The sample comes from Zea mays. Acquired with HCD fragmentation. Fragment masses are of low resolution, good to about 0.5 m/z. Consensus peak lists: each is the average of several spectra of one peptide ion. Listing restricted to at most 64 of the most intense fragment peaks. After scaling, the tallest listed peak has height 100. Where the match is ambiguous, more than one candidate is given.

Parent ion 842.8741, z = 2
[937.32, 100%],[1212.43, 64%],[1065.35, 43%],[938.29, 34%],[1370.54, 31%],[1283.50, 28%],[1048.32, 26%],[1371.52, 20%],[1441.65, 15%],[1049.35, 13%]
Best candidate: SGVASAFQGSEDSTADR
ID confidence: 90%
Mods: none | Molecular formula: C67H105N21O30 | Monoisotopic mass: 1683.7336 Da | Share of listed intensity explained: 100% | Stretches of unproven order: S1-V3, G9-R17
Peak identities:
ion	m/z
y9	937.32
y11	1212.43
y10	1065.35
y9 isotope	938.29
y13	1370.54
y12	1283.50
y10-NH3	1048.32
y13 isotope	1371.52
y14	1441.65
y10-NH3 isotope	1049.35